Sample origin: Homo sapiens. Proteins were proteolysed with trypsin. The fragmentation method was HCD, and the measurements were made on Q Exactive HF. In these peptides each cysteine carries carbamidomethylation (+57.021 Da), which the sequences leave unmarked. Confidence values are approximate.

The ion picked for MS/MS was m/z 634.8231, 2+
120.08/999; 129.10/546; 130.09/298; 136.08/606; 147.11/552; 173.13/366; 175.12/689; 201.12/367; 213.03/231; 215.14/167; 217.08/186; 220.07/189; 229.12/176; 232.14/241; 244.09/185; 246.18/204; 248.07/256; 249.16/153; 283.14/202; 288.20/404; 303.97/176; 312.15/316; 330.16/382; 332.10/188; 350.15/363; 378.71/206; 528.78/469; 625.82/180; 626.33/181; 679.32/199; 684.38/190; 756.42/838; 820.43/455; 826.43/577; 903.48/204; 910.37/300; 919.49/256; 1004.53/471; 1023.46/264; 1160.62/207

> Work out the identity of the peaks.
[(147.11, "y1 +K"), (246.18, "y2 +V"), (820.43, "y7"), (919.49, "y8 +V"), (528.78, "y9++ +H"), (350.15, "b3 +PDH"), (910.37, "b8"), (1023.46, "b9 +L"), (129.10, "y1-H2O"), (130.09, "y1-NH3")]

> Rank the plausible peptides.
PDHVNMSELVK (99%)

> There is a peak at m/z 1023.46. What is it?
m/z 1023.46 corresponds to b9, i.e. the first 9 residues (PDHVNMSEL), charge 1+.

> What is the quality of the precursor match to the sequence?
The calculated value is m/z 634.8188, and the resulting error is +6.8 ppm.

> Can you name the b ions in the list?
b3, b8 and b9.